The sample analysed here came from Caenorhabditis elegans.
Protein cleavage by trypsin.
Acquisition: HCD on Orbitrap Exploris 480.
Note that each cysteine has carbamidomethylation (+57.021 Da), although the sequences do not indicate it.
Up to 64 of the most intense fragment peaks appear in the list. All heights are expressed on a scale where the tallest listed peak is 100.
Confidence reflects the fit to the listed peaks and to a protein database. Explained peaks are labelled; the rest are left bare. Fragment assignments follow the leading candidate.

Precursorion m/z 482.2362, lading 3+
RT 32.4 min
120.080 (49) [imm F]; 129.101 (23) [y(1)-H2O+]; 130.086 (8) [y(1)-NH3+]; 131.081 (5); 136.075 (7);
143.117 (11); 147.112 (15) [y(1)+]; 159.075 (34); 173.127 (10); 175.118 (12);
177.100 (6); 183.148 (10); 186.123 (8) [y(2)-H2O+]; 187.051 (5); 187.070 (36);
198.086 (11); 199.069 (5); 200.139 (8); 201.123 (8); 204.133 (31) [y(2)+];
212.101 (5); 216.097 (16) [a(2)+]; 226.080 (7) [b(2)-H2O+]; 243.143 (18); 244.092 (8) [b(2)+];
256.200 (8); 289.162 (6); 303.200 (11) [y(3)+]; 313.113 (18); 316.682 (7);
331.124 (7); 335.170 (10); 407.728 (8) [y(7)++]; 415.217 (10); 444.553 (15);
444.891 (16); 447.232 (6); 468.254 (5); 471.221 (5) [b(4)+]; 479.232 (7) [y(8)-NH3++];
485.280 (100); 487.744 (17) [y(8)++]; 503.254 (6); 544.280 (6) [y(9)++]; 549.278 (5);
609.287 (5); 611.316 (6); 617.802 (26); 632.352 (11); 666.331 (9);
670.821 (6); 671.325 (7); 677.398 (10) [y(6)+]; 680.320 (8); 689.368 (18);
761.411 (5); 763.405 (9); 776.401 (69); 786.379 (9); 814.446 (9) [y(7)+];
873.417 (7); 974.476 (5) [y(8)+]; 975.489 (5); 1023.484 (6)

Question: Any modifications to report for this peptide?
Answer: None.

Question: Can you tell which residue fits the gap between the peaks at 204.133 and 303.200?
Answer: Observed difference: 99.067. Matching residue: valine (V). Residue mass: 99.068.

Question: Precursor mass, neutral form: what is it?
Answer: The neutral mass is 1443.687 Da, from (m/z − 1.00728) × 3.

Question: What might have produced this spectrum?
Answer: NENICHFNLVGK [high]

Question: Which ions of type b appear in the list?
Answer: b2 and b4.

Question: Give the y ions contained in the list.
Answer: y1, y2, y3, y6, y7, y8 and y9.